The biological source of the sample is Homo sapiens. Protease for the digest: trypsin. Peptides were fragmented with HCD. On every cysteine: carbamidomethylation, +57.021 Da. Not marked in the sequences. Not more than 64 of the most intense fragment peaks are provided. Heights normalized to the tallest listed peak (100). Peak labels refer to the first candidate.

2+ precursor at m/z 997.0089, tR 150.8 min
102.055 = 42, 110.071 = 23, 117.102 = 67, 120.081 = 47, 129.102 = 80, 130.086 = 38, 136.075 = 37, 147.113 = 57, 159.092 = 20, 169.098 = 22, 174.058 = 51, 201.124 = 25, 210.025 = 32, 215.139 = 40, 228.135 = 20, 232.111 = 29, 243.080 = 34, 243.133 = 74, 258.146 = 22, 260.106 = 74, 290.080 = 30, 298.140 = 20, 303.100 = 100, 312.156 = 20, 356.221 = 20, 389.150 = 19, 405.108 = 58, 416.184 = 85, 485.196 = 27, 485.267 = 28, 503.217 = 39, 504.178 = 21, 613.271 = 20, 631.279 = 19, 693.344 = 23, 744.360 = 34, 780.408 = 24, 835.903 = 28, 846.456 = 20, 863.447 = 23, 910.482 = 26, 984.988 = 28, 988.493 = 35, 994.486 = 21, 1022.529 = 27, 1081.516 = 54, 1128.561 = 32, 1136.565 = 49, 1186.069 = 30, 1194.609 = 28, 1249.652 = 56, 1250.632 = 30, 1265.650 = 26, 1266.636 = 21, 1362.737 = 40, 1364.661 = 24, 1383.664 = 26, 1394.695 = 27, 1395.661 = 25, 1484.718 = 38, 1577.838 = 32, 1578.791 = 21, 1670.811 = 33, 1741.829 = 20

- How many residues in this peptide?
  Residue count: 16.

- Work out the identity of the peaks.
  b2 = 303.10, b3 = 416.18, y1-H2O = 129.10, y1 = 147.11, y10 = 1249.65, b1 = 174.06, y9 = 1136.57, imm E = 102.06, y11 = 1362.74, b4 = 503.22, y1-NH3 = 130.09, imm Y = 136.08, precursor-NH3(2+) = 988.49, b6 = 744.36, y13 = 1577.84, y8 = 1022.53, y15(2+) = 910.48, y2-H2O = 258.15, b5 = 631.28

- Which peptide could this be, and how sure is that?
  [Acetyl]-MELSQLLNEIRANYEK - near certain, 99%
Likely also present: ELLELEALSMAVESTGTAK [z=2] - b2 = 243.13, y7 = 693.34, y9 = 863.45, y10 = 994.49, y11 = 1081.52, y12 = 1194.61